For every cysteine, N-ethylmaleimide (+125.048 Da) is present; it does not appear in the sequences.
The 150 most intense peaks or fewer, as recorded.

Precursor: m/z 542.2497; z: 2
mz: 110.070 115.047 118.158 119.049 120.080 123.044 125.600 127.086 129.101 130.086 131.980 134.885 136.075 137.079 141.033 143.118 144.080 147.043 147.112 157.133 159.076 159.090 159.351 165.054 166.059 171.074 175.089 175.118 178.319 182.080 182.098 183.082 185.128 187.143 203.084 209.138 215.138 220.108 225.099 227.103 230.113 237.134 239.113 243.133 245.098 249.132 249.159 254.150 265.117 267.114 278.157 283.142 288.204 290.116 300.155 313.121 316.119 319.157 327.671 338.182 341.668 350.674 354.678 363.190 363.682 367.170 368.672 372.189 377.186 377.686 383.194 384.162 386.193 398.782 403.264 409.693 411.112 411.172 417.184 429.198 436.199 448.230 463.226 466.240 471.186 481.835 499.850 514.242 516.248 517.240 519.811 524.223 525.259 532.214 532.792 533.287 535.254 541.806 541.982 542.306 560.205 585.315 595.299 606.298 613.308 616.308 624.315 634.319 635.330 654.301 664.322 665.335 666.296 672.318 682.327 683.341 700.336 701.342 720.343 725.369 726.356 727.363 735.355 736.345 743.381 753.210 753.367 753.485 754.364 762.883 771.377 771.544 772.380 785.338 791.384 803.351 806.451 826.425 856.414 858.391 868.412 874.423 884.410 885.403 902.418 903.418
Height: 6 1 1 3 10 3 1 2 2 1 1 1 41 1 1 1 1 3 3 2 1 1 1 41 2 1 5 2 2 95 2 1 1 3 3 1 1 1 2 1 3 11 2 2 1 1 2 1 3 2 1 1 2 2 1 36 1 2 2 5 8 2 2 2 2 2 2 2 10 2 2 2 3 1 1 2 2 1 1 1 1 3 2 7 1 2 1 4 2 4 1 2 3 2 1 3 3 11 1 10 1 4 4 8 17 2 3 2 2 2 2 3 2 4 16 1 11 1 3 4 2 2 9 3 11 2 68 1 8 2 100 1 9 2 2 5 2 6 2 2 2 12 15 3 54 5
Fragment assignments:
y(1)	182.080
y(2)	313.121
y(3)	384.162
y(4)	471.186
b(2)	237.134
b(3)	338.182
b(4)	466.240
b(5)	613.308
b(6)	700.336
b(6)²⁺	350.674
b(7)	771.377
b(7)²⁺	386.193
b(8)	902.418
b(4)-H2O	448.230
b(5)-H2O	595.299
b(6)-H2O	682.327
b(6)-H2O²⁺	341.668
b(7)-H2O	753.367
b(7)-H2O²⁺	377.186
b(8)-H2O	884.410
a(2)	209.138
a(5)	585.315
a(7)	743.381
a(8)	874.423
internal SA	159.076
internal AM-CO	175.089
internal AM	203.084
internal TQ	230.113
internal HT	239.113
internal SAM	290.116
internal HTQ	367.170
internal HTQF	514.242
imm(H)	110.070
imm(F)	120.080
imm(Y)	136.075
imm(Y) isotope	137.079
y(1) isotope	183.082
b(7)-H2O²⁺ isotope	377.686
b(6) isotope	701.342
b(7)-H2O isotope	754.364
b(7) isotope	772.380
b(8) isotope	903.418
Interpretation: VHTQFSAMY (confidence 0.99)
Mods: none
Elemental formula: C49H70N12O14S
Theoretical neutral mass: 1082.4855 Da
Precursor error: -0.6 ppm
Share of listed intensity explained: 69%
Backbone bonds with an ion: 7 of 8
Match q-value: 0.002
Termini: one end was not made by the enzyme
Order not shown by the fragments: V1-H2

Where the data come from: The study covers Yarrowia lipolytica and Rhodotorula toruloides. Experimental condition: strain: IFO0880; material: cells; method: label-free data-dependent acquisition, Orbitrap Fusion Lumos. Digestion of the proteins employed trypsin. These are HCD spectra.